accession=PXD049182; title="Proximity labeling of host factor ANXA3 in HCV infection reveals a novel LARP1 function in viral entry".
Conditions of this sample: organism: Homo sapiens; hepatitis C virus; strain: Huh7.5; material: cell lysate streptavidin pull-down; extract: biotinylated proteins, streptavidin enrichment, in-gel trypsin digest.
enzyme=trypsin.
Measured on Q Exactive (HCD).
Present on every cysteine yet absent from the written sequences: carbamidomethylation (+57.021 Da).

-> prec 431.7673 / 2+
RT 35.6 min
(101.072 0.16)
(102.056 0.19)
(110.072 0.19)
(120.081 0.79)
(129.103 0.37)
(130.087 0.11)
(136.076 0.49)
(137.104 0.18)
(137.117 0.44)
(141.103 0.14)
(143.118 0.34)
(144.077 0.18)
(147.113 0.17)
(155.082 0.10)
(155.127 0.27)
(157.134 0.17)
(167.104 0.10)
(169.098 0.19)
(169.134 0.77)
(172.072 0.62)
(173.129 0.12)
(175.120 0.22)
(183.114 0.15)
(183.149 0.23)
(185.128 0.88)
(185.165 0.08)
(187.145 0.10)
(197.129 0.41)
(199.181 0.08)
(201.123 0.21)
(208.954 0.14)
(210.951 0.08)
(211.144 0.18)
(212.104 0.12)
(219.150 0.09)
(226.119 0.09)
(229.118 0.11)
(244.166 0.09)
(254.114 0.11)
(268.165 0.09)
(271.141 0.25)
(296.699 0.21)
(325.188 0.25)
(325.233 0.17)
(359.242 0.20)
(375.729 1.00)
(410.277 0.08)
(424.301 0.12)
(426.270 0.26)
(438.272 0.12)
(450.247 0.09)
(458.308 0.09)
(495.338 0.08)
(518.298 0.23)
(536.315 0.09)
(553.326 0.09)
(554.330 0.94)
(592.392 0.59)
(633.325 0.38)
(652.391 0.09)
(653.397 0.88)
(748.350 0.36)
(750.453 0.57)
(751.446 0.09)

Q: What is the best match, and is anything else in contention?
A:
  NGVPAVGLK(+8.01) [very strong, 99%]

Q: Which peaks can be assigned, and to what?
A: 172.072 = b2+, 592.392 = y6+, 137.117 = y1-H2O+, 155.127 = y1+, 271.141 = b3+, 296.699 = y6++, 144.077 = a2+, 325.233 = y3+, 424.301 = y4+, 254.114 = b3-NH3+, 495.338 = y5+

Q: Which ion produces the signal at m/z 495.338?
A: What appears at m/z 495.338 is y5+, namely the last 5 residues (AVGLK), charge 1+.